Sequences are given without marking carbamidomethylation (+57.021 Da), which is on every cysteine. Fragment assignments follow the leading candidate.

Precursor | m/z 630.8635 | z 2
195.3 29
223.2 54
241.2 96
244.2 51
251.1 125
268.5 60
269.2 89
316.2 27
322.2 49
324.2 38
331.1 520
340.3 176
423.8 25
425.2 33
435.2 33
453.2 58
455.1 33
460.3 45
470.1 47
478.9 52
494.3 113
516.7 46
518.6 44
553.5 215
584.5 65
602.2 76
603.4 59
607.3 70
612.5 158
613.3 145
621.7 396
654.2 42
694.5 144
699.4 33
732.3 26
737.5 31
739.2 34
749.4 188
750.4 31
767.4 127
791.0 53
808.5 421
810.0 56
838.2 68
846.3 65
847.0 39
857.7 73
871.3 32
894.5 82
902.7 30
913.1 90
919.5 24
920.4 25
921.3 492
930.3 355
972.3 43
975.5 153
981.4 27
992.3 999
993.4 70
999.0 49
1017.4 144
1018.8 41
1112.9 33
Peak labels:
mz,ion
244.2,y2
331.1,y3
494.3,y4
607.3,y5
694.5,y6
808.5,y7
921.3,y8
992.3,y9
553.5,y10++
269.2,b2
340.3,b3
453.2,b4
654.2,b6
767.4,b7
930.3,b8
1017.4,b9
975.5,y9-NH3
251.1,b2-H2O
322.2,b3-H2O
435.2,b4-H2O
749.4,b7-H2O
241.2,a2
425.2,a4
621.7,p-H2O++
993.4,y9 isotope
First choice: [+42.0106]-LLALNSLYSPK
Confidence in the match: 0.80
Alternative assignments: n/a
Observed mass: 1259.712 Da

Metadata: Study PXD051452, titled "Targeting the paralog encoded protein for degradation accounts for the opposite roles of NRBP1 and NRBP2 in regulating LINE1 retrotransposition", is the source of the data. Organism(s): Homo sapiens. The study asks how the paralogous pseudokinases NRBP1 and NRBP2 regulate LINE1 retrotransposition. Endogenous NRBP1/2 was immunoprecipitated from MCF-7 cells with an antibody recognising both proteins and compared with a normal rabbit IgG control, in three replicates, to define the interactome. Conditions of this sample: strain: MCF-7; material: cells; extract: immunoprecipitate, in-gel trypsin digest. For digestion, trypsin was used. Fragment masses are of low resolution, good to about 0.5 m/z.